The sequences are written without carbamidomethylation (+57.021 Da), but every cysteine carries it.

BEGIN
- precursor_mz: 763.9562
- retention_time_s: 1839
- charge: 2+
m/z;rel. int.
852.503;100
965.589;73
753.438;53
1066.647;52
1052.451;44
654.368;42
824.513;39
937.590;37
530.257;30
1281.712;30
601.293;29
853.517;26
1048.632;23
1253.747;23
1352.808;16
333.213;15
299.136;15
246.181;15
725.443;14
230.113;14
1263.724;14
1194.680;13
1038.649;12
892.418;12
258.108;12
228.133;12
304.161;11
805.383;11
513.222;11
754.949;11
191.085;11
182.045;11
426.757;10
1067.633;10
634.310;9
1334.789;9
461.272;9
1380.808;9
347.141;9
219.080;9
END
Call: RIQQQVVLTQSVK
Match confidence: very high, 99%
Alternative assignments: none
Chemical formula: C66H119N21O20 | Protein: Cilia- and flagella-associated protein 251 (LMXM_25_1600, E9AXP0) | Precursor neutral mass: 1525.898 Da | Order taken from the database: R1-Q5
Fragment ions:
ion	m/z
QV internal	228.13
TQ internal	230.11
y2	246.18
y3	333.21
b7++	426.76
y4	461.27
b5	654.37
a6	725.44
b6	753.44
p-H2O++	754.95
a7	824.51
b7	852.50
a8	937.59
b8	965.59
b9-H2O	1048.63
b11-H2O	1263.72
a12	1352.81
b12	1380.81

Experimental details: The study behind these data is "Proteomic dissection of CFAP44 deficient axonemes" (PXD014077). The specimen is from Leishmania mexicana MHOM/GT/2001/U1103. The sample: strain: MHOM/GT/2001/U1103 Cas9 T7; material: flagellar skeletons (axonemes) of promastigotes; genotype: parental (Cas9 T7); extract: detergent- and salt-insoluble flagellar skeleton fraction. Proteins were cut into peptides with trypsin. The instrument in this experiment was Q Exactive; ions were fragmented by HCD.